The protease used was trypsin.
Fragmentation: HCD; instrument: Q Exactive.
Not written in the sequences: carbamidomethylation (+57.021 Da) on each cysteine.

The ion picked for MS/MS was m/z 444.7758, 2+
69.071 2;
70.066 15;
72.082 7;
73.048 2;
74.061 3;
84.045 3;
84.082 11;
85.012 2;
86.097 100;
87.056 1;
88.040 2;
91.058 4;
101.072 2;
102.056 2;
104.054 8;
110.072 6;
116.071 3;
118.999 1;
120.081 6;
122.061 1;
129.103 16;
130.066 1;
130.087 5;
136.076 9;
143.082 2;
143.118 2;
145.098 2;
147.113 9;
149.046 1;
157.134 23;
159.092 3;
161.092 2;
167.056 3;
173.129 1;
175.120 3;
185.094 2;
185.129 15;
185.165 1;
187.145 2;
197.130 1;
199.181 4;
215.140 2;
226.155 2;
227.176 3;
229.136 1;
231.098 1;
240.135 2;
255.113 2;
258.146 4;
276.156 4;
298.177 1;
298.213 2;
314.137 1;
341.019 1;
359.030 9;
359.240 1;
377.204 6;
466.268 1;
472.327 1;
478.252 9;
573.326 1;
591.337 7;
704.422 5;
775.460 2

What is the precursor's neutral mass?
The value is 887.537 Da, the product of (m/z − 1.00728) and 2.

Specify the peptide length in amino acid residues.
The peptide has 8 residues.

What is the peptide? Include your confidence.
LAILTTEK - almost certain, 99%

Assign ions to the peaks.
147.113	y1
276.156	y2
377.204	y3
478.252	y4
591.337	y5
704.422	y6
775.460	y7
185.129	b2
298.213	b3
129.103	y1-H2O
130.087	y1-NH3
258.146	y2-H2O
573.326	y5-H2O
157.134	a2
187.145	internal LT-CO
197.130	internal LT-H2O
199.181	internal IL-CO
215.140	internal LT
227.176	internal IL
231.098	internal TE
74.061	Imm-T
84.045	Imm-E-H2O
84.082	Imm-K-NH3
86.097	Imm-L/I
102.056	Imm-E

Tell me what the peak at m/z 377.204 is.
Ion: y3. m/z: 377.204. Corresponds to the last 3 residues (TEK), charge 1+.

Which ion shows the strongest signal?
The peak at m/z 86.097 is assigned to Imm-L/I, which represents the immonium ion of leucine or isoleucine.

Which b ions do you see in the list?
b2 and b3.